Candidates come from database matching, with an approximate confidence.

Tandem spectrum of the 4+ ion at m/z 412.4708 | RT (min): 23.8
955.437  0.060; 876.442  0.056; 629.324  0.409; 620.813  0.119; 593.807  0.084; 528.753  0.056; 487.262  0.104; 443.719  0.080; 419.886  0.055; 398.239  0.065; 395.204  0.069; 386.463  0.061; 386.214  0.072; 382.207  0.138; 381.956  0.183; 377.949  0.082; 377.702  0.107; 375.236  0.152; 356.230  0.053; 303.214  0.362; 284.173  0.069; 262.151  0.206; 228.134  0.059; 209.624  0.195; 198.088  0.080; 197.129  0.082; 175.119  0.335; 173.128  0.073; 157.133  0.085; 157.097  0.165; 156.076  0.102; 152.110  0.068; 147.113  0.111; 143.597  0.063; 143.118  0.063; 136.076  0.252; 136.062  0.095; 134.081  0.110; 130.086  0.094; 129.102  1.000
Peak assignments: y1 +R 175.119, y2 +K 303.214, y2 2+ 152.110, y3 2+ +D 209.624, y7 876.442, b4 356.230, b7 2+ +INM[+57.0215] 386.214, y2-NH3 2+ 143.597, b7-NH3 2+ 377.702, int(GVA) 228.134, int(VAIN) 398.239
First choice: KGVAINM[+57.0215]VTEEDKR
Conf.: very low
Other candidates: none close

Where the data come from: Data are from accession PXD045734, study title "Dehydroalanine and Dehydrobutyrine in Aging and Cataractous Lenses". Sample source (organism): Homo sapiens. The study quantifies dehydroalanine and dehydrobutyrine modifications on human lens proteins as a function of donor age and age-related nuclear cataract. Lenses from donors of different age groups, with or without cataract, were dissected into regions and fractionated by solubility before label-free proteomics. Conditions of this sample: material: lens fiber cells; extract: urea-insoluble fraction; lens region: cortex. Enzymatic digestion was performed using trypsin. These are HCD spectra acquired on Q Exactive.